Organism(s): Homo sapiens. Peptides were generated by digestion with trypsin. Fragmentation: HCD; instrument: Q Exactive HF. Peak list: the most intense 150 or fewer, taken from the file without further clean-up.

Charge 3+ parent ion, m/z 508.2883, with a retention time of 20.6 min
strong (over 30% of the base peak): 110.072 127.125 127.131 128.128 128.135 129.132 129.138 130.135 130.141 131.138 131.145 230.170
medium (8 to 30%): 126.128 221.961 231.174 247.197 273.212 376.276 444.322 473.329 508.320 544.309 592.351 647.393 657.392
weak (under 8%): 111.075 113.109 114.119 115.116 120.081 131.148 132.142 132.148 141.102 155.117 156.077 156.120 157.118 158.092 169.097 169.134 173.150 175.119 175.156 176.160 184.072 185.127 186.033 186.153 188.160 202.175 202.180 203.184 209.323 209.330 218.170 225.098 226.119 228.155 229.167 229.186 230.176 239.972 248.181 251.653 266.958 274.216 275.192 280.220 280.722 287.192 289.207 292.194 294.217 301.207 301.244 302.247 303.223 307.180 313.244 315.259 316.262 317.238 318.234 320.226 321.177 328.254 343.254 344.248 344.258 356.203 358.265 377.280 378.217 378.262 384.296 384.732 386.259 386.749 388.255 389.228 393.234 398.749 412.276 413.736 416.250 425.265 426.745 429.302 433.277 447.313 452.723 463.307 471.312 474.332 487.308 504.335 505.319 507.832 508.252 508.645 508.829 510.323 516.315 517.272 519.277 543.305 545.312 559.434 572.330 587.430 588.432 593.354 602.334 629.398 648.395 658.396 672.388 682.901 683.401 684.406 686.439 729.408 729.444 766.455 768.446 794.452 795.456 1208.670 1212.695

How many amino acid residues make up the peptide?
Length: 8 residues.

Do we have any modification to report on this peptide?
Yes, as follows: a TMT 6/10/11-plex tag on the N-terminus and a TMT 6/10/11-plex tag on K8.

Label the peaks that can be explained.
376.28: y1+, 505.32: y2+, 592.35: y3+, 729.41: y4+, 416.25: b1+, 544.31: b2+, 657.39: b3+, 794.45: b4+, 358.27: y1-H2O+, 487.31: y2-H2O+, 356.20: y4-H2O++, 388.26: a1+, 516.32: a2+, 629.40: a3+, 766.46: a4+, 110.07: imm(H), 230.17: tag ion, 126.13: reporter, 127.13: reporter, 127.13: reporter, 128.13: reporter, 128.14: reporter, 129.13: reporter, 129.14: reporter, 130.14: reporter, 130.14: reporter, 131.14: reporter, 131.15: reporter, 131.15: reporter, 111.08: imm(H) isotope, 132.14: reporter isotope, 132.15: reporter isotope, 231.17: tag ion isotope, 377.28: y1+ isotope, 545.31: b2+ isotope, 593.35: y3+ isotope, 658.40: b3+ isotope, 795.46: b4+ isotope

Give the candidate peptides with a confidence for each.
(tmt)-WQIHHSEK(tmt)
Estimated probability: 99%

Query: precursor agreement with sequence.
The theoretical value, m/z 508.2892, yields a relative error of -1.8 ppm.